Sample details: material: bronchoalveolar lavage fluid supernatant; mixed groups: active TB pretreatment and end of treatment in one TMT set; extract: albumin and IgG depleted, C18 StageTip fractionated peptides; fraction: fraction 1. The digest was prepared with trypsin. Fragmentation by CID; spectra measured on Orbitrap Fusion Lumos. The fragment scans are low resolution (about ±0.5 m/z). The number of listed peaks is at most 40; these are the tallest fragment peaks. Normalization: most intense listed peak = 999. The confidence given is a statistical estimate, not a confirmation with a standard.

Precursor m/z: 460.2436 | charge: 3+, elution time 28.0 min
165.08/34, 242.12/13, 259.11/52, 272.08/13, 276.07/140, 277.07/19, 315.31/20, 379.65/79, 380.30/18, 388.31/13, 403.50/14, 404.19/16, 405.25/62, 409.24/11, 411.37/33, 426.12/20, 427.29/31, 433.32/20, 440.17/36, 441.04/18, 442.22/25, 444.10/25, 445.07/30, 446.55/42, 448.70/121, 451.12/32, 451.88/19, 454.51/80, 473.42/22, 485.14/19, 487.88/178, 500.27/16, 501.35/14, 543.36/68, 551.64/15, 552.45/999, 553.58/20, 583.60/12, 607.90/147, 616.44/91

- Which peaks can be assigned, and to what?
    473.42 y2
  315.31 y3^2
  487.88 y6^2
  552.45 y7^2
  616.44 y8^2
  276.07 b2
  405.25 b3
  259.11 b2-17
  454.51 parent-18^3

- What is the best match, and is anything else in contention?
  FQESEERPK[TMT6plex]
Confidence in the match: 99%
Runners-up: -